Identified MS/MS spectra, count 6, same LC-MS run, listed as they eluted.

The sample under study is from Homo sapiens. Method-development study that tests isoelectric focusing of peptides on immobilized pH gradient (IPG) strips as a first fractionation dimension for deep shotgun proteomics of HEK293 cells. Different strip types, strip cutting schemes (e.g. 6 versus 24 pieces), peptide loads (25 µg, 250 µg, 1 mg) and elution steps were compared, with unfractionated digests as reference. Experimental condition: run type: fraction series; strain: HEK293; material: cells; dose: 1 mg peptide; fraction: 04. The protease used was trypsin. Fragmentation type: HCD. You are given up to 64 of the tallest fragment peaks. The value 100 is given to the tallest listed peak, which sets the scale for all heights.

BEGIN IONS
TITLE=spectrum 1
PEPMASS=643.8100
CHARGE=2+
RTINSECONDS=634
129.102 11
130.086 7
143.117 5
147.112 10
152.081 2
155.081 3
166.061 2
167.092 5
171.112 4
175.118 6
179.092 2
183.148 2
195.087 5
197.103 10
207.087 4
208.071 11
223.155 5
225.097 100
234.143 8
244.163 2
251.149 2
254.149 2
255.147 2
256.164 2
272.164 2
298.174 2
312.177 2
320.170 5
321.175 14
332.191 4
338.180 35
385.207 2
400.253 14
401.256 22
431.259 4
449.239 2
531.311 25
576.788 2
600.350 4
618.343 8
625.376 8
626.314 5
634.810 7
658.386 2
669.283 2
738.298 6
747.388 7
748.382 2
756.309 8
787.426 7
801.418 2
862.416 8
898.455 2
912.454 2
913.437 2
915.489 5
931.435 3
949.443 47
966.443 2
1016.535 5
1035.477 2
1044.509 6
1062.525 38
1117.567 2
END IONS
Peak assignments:
147.112,y_1
234.143,y_2
321.175,y_3
531.311,y_5
618.343,y_6
747.388,y_7
862.416,y_8
949.443,y_9
1062.525,y_10
225.097,b_2
338.180,b_3
669.283,b_6
756.309,b_7
966.443,b_9
129.102,y_1-H2O
130.086,y_1-NH3
931.435,y_9-H2O
1044.509,y_10-H2O
207.087,b_2-H2O
320.170,b_3-H2O
738.298,b_7-H2O
1035.477,b_10-H2O
197.103,a_2
634.810,prec-H2O^2
223.155,internal-HI-CO
251.149,internal-HI
298.174,internal-SPL
385.207,internal-SPLS
Proposed sequence: SHISDQ[+0.9840]SPLSSK
How sure: firm

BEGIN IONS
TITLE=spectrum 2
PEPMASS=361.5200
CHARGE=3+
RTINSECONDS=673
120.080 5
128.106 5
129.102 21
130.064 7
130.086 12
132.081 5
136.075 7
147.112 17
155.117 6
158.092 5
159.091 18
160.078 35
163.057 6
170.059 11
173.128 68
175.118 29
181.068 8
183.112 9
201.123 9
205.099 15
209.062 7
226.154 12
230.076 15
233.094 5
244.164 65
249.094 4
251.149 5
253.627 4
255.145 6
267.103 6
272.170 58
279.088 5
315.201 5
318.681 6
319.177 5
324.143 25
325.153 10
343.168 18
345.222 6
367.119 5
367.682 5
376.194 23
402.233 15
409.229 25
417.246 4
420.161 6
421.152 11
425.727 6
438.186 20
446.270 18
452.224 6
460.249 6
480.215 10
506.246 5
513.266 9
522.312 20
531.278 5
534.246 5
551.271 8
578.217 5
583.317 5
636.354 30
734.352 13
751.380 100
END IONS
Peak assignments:
175.118,y_1
272.170,y_2
409.229,y_3
522.312,y_4
636.354,y_5
318.681,y_5^2
751.380,y_6
376.194,y_6^2
425.727,y_7^2
233.094,b_2
158.092,y_1-NH3
255.145,y_2-NH3
734.352,y_6-NH3
367.682,y_6-NH3^2
205.099,a_2
480.215,internal-N[+0.9840]NLH
Proposed sequence: MTVN[+0.9840]NLHPR
How sure: good

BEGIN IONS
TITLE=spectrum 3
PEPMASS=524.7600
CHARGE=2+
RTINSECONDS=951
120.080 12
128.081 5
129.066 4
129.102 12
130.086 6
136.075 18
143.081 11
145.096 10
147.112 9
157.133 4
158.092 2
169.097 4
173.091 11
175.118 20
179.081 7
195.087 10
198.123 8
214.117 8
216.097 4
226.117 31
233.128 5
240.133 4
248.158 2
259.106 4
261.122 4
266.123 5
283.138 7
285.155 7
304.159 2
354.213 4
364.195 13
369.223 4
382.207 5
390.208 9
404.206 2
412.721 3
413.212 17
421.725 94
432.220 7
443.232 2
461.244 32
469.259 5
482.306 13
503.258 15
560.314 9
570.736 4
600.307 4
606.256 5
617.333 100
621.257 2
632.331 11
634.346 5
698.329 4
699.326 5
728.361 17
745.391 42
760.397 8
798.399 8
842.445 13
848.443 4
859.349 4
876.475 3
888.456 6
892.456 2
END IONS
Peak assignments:
175.118,y_1
390.208,y_3
461.244,y_4
560.314,y_5
617.333,y_6
745.391,y_7
842.445,y_8
421.725,y_8^2
158.092,y_1-NH3
443.232,y_4-H2O
600.307,y_6-NH3
728.361,y_7-NH3
364.195,y_7-H2O^2
412.721,y_8-H2O^2
413.212,y_8-NH3^2
179.081,a_1
198.123,internal-PQ-CO
216.097,internal-SQ
226.117,internal-PQ
283.138,internal-PQG
285.155,internal-QGV
382.207,internal-PQGV
136.075,Imm-Y
Proposed sequence: [+43.0058]-YPQGVASQR
How sure: firm

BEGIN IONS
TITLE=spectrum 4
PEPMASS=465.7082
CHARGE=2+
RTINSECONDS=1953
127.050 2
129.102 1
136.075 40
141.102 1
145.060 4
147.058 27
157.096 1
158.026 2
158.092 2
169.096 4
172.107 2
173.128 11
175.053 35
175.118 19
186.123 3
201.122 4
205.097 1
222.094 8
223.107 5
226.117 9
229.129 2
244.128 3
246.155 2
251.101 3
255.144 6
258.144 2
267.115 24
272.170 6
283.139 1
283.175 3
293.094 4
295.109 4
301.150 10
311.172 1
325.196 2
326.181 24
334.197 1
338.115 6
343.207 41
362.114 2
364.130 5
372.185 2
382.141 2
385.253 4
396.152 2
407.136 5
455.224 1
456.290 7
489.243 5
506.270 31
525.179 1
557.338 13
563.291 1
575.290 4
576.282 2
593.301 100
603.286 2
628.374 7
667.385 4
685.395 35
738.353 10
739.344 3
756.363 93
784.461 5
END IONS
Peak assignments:
175.118,y_1
246.155,y_2
343.207,y_3
506.270,y_4
593.301,y_5
756.363,y_6
175.053,b_1
338.115,b_2
158.092,y_1-NH3
229.129,y_2-NH3
325.196,y_3-H2O
326.181,y_3-NH3
489.243,y_4-NH3
575.290,y_5-H2O
738.353,y_6-H2O
739.344,y_6-NH3
407.136,b_3-H2O
147.058,a_1
141.102,internal-PA-CO
169.096,internal-PA
223.107,internal-YS-CO
251.101,internal-YS
136.075,Imm-Y
Proposed sequence: [+43.0058]-MYSYPAR
How sure: firm

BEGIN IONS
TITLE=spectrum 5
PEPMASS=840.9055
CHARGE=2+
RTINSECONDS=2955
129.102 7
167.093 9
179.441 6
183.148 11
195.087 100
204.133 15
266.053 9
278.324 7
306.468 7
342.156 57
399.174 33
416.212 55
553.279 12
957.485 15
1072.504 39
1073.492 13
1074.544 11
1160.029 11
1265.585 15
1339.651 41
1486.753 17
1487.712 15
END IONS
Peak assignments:
204.133,y_2
416.212,y_4
553.279,y_5
957.485,y_9
1072.504,y_10
1339.651,y_13
1486.753,y_14
195.087,b_2
342.156,b_3
399.174,b_4
1265.585,b_12
129.102,y_1-H2O
167.093,a_2
Proposed sequence: GHFGPIN[+0.9840]SVAFHPDGK
How sure: firm

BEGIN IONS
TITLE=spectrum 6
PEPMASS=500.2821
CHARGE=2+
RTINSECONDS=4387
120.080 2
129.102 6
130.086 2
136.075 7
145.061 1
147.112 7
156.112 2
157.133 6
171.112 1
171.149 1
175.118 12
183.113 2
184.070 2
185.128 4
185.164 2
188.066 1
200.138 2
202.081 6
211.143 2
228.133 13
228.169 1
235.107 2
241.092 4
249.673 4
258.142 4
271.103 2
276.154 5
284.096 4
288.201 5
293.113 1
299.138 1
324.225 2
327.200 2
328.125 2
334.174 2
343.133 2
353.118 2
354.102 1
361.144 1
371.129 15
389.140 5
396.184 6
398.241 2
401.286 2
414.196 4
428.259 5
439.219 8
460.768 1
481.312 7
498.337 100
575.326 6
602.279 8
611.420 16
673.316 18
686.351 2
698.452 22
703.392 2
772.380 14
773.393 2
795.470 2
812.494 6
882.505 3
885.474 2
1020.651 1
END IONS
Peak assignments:
175.118,y_1
288.201,y_2
401.286,y_3
498.337,y_4
249.673,y_4^2
611.420,y_5
698.452,y_6
812.494,y_7
188.066,b_2
389.140,b_4
481.312,y_4-NH3
795.470,y_7-NH3
398.241,y_7-NH3^2
882.505,y_8-NH3
284.096,b_3-H2O
371.129,b_4-H2O
361.144,a_4
184.070,internal-SN-H2O
202.081,internal-SN
211.143,internal-LP
324.225,internal-LPL
Proposed sequence: [+43.0058]-GSNSLPLLR
How sure: firm